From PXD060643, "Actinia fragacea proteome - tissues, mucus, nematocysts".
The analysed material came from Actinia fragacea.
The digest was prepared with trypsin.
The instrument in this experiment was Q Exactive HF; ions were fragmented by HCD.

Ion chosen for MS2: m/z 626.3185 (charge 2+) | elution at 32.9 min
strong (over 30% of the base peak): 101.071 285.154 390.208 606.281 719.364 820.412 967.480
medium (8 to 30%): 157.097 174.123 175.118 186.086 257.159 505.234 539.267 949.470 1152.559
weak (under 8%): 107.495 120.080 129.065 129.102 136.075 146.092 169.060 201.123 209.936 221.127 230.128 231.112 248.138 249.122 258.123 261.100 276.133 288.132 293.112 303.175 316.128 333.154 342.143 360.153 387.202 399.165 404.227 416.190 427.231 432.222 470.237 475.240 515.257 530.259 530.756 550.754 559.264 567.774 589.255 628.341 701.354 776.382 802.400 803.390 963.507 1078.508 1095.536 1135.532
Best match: VGQFTLTDSQR - very high, 99%
Monoisotopic mass: 1250.6255 Da
Mass error: -2.4 ppm
Share of listed intensity explained: 85%
Bonds covered: 10 of 10
Precursor neutral mass: 1250.622 Da
Fragment assignments:
101.071 imm Q
120.080 imm F
129.102 a2
157.097 b2
175.118 y1
186.086 int. GQ
221.127 int. FT-CO
231.112 int. FT-H2O
248.138 int. QF-CO
249.122 int. FT
257.159 a3
276.133 int. QF
285.154 b3
303.175 y2
333.154 int. GQF
390.208 y3
404.227 a4
432.222 b4
475.240 y8-H2O++
505.234 y4
515.257 b5-H2O
539.267 y9-H2O++
567.774 y10-H2O++
589.255 y5-NH3
606.281 y5
628.341 b6-H2O
701.354 y6-H2O
719.364 y6
802.400 y7-H2O
803.390 y7-NH3
820.412 y7
967.480 y8
1078.508 y9-NH3
1095.536 y9
1135.532 y10-NH3
1152.559 y10